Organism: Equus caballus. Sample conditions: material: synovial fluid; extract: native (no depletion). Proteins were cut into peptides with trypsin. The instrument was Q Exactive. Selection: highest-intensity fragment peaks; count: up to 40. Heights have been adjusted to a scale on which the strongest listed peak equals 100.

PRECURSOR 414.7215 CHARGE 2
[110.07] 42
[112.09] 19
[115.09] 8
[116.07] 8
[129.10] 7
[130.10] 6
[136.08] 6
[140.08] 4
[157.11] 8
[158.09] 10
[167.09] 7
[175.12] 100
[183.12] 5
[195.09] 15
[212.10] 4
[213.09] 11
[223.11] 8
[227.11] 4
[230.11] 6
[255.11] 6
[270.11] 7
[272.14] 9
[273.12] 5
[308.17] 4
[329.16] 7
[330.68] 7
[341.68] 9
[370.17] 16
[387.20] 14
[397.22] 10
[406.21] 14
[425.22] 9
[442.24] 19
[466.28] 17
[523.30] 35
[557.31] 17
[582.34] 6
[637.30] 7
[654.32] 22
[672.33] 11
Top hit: RDLPDGR (prob. 45%)
Fragment matches:
* 112.09 = imm(R-NH3)
* 157.11 = y1-H2O
* 158.09 = y1-NH3
* 175.12 = y1
* 255.11 = b2-NH3
* 270.11 = internal-PDG
* 272.14 = b2
* 329.16 = y3-H2O
* 406.21 = parent-NH3^2
* 557.31 = y5
* 637.30 = b6-NH3
* 654.32 = b6
* 672.33 = y6